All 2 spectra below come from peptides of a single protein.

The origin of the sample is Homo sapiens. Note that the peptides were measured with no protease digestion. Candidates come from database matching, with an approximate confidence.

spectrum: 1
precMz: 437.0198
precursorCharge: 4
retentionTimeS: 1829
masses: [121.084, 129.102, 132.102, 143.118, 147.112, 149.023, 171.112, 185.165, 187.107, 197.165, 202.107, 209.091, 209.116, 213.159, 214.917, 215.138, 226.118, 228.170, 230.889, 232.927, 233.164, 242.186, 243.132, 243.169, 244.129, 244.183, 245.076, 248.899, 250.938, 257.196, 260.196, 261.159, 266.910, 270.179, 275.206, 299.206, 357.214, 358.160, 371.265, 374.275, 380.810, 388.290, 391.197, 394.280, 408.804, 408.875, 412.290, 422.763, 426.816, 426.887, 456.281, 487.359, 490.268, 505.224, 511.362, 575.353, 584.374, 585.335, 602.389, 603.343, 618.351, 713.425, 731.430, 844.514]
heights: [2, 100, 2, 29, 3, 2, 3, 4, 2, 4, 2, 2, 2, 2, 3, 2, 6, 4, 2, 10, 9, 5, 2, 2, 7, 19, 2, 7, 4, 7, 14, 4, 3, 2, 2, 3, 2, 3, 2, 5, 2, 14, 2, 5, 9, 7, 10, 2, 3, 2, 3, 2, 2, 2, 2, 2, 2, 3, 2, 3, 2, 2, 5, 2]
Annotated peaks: 132.10 = y1 +L; 260.20 = y2 +K; 388.29 = y3 +K; 487.36 = y4 +V; 244.18 = y4 2+; 602.39 = y5 +D; 731.43 = y6 +E; 844.51 = y7 +L; 422.76 = y7 2+; 171.11 = b2 +GL; 299.21 = b3 +K; 412.29 = b4 +L; 511.36 = b5 +V; 242.19 = y2-H2O; 243.17 = y2-NH3; 371.27 = y3-NH3; 584.37 = y5-H2O; 713.43 = y6-H2O; 357.21 = y6-H2O 2+; 394.28 = b4-H2O; 143.12 = a2; 358.16 = internal LED; 391.20 = internal DKF; 456.28 = internal KLVD; 490.27 = internal VDKF
Rank 1: GLKLVDKFLEDVKKL
Confidence: 99%

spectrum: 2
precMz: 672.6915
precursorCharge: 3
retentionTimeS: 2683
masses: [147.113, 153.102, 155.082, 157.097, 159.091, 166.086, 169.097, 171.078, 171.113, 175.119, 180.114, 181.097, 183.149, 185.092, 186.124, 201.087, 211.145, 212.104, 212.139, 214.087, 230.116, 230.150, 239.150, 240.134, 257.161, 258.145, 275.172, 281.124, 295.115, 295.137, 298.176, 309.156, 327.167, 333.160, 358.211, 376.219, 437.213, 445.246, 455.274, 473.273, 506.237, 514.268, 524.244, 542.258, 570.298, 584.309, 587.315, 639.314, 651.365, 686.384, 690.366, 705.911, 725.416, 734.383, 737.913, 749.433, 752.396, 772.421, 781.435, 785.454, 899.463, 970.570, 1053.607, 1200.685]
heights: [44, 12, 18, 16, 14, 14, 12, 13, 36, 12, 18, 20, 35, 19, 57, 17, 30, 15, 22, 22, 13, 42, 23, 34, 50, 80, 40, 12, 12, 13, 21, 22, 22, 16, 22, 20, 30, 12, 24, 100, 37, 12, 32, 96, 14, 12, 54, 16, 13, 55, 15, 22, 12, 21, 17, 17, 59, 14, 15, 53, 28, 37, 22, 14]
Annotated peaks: 147.11 = y1 +K; 275.17 = y2 +Q; 376.22 = y3 +T; 473.27 = y4 +P; 587.32 = y5 +N; 686.38 = y6 +V; 785.45 = y7 +V; 970.57 = y9 +GK; 737.91 = y13 2+; 542.26 = b5; 639.31 = b6 +P; 752.40 = b7 +L; 899.46 = b8 +F; 257.16 = y2-H2O; 258.15 = y2-NH3; 358.21 = y3-H2O; 1053.61 = y10-CH4SO; 705.91 = y13-CH4SO 2+; 772.42 = y14-H2O 2+; 437.21 = b4-H2O; 524.24 = b5-H2O; 734.38 = b7-H2O; 157.10 = internal SP-CO; 183.15 = internal PL-CO; 185.09 = internal SP; 186.12 = internal GK; 211.15 = internal PL; 212.10 = internal NP; 212.14 = internal TK-H2O; 230.12 = internal TQ; 230.15 = internal TK; 298.18 = internal SPL; 309.16 = internal PTQ-H2O; 327.17 = internal PTQ; 333.16 = internal M(ox)GK; 445.25 = internal SPLF; 690.37 = internal PLFM(ox)GK
Rank 1: (pyro)-QNTKSPLFM(ox)GKVVNPTQK
Confidence: 99%

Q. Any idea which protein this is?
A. Alpha-1-antitrypsin (SERPINA1, P01009).

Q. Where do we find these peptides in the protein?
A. GLKLVDKFLEDVKKL (147-161), QNTKSPLFMGKVVNPTQK (401-418).

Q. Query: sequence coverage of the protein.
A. 33 of 418 residues, which is 8%.